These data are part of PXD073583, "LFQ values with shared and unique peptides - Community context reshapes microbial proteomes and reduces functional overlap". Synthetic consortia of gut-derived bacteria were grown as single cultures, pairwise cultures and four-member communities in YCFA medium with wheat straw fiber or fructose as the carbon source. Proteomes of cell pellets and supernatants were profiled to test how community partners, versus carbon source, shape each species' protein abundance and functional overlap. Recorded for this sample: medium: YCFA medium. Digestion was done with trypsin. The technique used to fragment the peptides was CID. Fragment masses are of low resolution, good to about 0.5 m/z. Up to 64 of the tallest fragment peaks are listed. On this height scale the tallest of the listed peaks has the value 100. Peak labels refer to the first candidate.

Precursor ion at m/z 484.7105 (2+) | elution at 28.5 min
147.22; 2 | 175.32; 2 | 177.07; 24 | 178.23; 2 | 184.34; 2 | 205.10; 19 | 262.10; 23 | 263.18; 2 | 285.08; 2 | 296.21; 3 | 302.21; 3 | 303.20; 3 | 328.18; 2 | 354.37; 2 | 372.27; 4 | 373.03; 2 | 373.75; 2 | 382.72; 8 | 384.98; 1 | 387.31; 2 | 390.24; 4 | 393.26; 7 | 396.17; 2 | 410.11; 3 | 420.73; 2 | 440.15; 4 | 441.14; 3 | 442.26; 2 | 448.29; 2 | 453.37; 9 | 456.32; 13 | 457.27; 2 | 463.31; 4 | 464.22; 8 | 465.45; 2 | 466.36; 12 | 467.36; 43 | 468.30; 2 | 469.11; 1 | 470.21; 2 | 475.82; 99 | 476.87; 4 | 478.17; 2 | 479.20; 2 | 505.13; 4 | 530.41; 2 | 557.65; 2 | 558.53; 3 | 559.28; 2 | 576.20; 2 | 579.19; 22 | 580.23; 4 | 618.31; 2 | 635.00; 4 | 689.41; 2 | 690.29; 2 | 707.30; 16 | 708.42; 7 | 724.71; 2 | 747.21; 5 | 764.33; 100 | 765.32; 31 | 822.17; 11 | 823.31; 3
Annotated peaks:
- 393.26: y3 +MDK
- 464.22: y4 +A
- 579.19: y5 +D
- 764.33: y7 +GQ
- 382.72: y7^2+
- 456.32: y8^2+ +F
- 205.10: b2 +GF
- 390.24: b4 +GQ
- 505.13: b5 +D
- 576.20: b6 +A
- 822.17: b8 +MD
- 747.21: y7-17
- 372.27: b4-18
- 177.07: a2
- 262.10: y2 or b3
- 707.30: y6 or b7
- 475.82: precursor-18^2+
- 580.23: y5 isotope
- 765.32: y7 isotope
- 823.31: b8 isotope
Rank 1: GFGQDAMDK
How sure: 0.99
Competing matches: none found
PTMs: none
Chemical formula: C40H61N11O15S
Theoretical neutral mass: 967.4069 Da
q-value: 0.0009
Source protein: Phosphoglucomutase (SAMN02745229_01555, A0A1M5YL40)